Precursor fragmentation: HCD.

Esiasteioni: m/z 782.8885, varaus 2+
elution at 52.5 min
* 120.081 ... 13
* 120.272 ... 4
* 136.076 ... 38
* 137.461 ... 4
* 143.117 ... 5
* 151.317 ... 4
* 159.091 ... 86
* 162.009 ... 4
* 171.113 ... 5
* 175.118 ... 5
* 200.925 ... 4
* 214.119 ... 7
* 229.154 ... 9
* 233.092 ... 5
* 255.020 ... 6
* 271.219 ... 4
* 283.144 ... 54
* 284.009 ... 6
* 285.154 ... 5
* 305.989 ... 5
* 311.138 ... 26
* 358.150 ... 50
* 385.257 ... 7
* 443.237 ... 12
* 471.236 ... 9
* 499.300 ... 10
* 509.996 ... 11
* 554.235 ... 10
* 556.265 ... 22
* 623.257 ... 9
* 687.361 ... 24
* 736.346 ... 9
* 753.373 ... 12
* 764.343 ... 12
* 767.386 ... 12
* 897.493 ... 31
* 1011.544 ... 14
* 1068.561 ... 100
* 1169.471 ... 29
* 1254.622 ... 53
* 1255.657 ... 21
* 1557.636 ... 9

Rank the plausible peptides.
YFWGNLPGMNRPL
ID confidence: very high, 99%

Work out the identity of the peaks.
- 120.081: imm. F
- 136.076: imm. Y
- 159.091: imm. W
- 229.154: y2
- 283.144: a2
- 285.154: GNL internal
- 311.138: b2
- 358.150: WGN internal
- 385.257: y3
- 471.236: WGNL internal
- 499.300: y4
- 554.235: b4
- 556.265: PGMNR internal
- 687.361: y6
- 764.343: b6-NH3
- 767.386: y7-NH3
- 897.493: y8
- 1011.544: y9
- 1068.561: y10
- 1254.622: y11